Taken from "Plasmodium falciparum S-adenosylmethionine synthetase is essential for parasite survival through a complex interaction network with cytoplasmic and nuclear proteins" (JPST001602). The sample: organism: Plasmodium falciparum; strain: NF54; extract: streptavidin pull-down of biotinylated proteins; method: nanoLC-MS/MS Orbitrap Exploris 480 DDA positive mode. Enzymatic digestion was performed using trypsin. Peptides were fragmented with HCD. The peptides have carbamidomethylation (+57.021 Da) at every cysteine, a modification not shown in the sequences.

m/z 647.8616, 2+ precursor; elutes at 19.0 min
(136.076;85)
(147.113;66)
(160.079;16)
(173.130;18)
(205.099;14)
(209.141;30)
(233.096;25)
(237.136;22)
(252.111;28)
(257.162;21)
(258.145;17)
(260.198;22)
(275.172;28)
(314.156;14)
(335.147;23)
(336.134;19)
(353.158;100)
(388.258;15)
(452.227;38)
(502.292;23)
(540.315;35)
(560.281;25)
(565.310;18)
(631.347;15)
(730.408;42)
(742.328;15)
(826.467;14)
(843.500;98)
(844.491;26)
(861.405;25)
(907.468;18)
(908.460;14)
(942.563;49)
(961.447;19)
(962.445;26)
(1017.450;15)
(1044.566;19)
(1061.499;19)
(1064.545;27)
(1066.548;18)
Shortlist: {"TNHVIVENIQK": "99%"}
Molecular formula: C56H95N17O18
Neutral mass: 1293.709 Da
Peak identities:
(136.076;85) none
(147.113;66) y1
(160.079;16) none
(173.130;18) none
(205.099;14) none
(209.141;30) internal HV-CO
(233.096;25) none
(237.136;22) internal HV
(252.111;28) internal NH
(257.162;21) y2-H2O
(258.145;17) y2-NH3
(260.198;22) none
(275.172;28) y2
(314.156;14) none
(335.147;23) b3-H2O
(336.134;19) b3-NH3
(353.158;100) b3
(388.258;15) y3
(452.227;38) b4
(502.292;23) none
(540.315;35) y9++
(560.281;25) none
(565.310;18) b5
(631.347;15) y5
(730.408;42) y6
(742.328;15) none
(826.467;14) y7-NH3
(843.500;98) y7
(844.491;26) none
(861.405;25) none
(907.468;18) b8
(908.460;14) none
(942.563;49) y8
(961.447;19) none
(962.445;26) none
(1017.450;15) none
(1044.566;19) none
(1061.499;19) none
(1064.545;27) none
(1066.548;18) none